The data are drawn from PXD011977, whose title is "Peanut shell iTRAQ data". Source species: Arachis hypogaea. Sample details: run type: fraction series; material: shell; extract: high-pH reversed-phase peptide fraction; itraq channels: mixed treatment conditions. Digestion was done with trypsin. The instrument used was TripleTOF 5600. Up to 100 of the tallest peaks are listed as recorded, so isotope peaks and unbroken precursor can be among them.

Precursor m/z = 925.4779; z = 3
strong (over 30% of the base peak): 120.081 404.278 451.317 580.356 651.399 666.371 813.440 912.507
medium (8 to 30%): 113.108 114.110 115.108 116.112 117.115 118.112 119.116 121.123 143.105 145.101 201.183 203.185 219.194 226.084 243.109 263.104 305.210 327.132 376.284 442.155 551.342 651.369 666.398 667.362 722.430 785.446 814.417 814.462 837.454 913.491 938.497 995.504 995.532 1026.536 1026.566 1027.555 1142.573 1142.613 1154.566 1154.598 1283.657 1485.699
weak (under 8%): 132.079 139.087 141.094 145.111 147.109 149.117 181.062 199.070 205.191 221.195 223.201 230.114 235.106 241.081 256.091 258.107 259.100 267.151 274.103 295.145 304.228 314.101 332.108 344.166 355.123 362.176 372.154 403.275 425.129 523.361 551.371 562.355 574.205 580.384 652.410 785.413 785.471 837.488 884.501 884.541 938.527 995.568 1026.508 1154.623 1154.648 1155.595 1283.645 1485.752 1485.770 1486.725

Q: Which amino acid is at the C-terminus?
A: K, that is, lysine.

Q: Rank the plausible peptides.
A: (+304.21)-VFDFVNQESDFFGTDAAEK(+304.21)
Probability: 99%

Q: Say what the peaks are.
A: b3 666.371, b4 813.440, b1 404.278, b5 912.507, y1 451.317, y2 580.356, y3 651.399, y4 722.430, b10 1485.699, reporter 116.112, reporter 121.123, reporter 114.110, y7 995.532, reporter 115.108, reporter 117.115, cleaved tag 305.210, b2 551.342, reporter 119.116, b6 1026.566, int. NQ 243.109, a4 785.446, a1 376.284, y5 837.454, reporter 118.112, reporter 113.108, b8 1283.657, y6 938.497, y8 1142.613, b7 1154.623, int. GTD-H2O 256.091, int. QE 258.107, int. GTD 274.103, y2-H2O 562.355, a2 523.361, int. ESD 332.108